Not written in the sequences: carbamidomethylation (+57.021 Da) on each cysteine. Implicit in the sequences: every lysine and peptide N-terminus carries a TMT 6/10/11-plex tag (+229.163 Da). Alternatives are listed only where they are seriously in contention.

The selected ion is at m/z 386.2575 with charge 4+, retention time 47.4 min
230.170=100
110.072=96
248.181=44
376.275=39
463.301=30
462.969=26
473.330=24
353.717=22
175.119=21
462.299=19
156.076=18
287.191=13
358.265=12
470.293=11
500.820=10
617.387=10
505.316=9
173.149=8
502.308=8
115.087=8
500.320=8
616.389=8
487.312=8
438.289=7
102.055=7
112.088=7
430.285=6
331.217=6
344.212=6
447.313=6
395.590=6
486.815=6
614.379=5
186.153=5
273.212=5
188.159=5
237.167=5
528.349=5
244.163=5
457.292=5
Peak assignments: 112.088 -> imm(R-NH3); 230.170 -> tag ion; 237.167 -> y2²⁺; 244.163 -> b2²⁺; 331.217 -> b1; 358.265 -> y1-H2O; 376.275 -> y1; 470.293 -> b2-NH3; 473.330 -> y2; 487.312 -> b2; 528.349 -> y5²⁺
Possible identities:
1. TRPQKPK (confidence 0.95)
Mods: only the fixed ones | Molecular formula: C61[13C]12H127N16[15N]3O16 | Calculated mass: 1541.0022 Da | Precursor error: -0.8 ppm | Matched intensity: 34% | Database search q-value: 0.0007 | Order not shown by the fragments: P3-K5

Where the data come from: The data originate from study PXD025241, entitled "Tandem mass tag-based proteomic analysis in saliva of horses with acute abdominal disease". Sample from Equus caballus. Sample details: material: saliva; mixed conditions: acute abdominal disease and healthy horses with pooled internal standard. The digesting enzyme was trypsin. Instrument: Q Exactive Plus.